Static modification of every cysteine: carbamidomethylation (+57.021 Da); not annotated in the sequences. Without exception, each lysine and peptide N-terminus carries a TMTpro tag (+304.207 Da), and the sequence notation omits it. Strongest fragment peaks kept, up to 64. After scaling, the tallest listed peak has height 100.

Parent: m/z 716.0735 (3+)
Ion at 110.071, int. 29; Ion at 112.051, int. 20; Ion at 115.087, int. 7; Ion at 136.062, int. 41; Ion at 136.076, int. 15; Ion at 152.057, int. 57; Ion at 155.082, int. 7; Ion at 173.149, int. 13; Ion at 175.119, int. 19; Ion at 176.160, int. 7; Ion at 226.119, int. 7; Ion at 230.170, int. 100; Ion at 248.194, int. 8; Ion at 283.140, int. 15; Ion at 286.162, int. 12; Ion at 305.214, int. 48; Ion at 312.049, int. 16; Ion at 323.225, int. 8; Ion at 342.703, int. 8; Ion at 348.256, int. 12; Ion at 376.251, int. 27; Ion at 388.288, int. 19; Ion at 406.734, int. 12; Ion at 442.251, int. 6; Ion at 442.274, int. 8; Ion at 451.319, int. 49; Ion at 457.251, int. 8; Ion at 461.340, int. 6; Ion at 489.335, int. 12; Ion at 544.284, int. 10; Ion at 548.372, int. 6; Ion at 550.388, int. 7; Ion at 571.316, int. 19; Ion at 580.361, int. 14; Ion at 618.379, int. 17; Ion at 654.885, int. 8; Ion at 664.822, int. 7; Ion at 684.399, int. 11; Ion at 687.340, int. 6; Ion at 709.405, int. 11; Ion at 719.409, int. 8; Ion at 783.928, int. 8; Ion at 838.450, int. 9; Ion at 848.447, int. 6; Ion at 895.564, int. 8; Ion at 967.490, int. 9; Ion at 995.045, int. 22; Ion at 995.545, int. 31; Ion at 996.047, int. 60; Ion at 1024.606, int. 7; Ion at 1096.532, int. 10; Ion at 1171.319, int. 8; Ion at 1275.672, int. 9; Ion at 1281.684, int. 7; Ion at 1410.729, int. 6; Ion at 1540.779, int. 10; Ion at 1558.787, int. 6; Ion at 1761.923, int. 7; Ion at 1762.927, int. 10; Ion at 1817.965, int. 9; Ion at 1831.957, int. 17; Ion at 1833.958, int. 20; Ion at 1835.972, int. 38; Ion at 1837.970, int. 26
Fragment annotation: 451.319 y1 | 580.361 y2 | 709.405 y3 | 838.450 y4 | 967.490 y5 | 1096.532 y6 | 376.251 b1 | 489.335 b2 | 618.379 b3 | 654.885 b6++ | 719.409 b7++ | 783.928 b8++ | 848.447 b9++ | 348.256 a1 | 461.340 a2 | 305.214 tag ion
Candidates, best first:
* ALEKEEEEEK - 0.99
Mods: only the fixed ones | Error: +0.0 ppm | Matched intensity: 24% | Bonds covered: 9 of 9 | Organism: Homo sapiens | Measured neutral mass: 2145.199 Da | Stretches of unproven order: none

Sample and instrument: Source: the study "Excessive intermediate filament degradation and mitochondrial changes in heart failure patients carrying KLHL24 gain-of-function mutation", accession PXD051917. Sampled organism(s): Homo sapiens. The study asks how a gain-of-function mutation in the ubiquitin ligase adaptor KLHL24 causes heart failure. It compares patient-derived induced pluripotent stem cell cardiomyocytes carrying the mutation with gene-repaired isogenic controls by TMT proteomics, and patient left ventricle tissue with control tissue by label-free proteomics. The enzyme used for digestion was trypsin. Acquisition details: instrument Orbitrap Exploris 480, fragmentation HCD.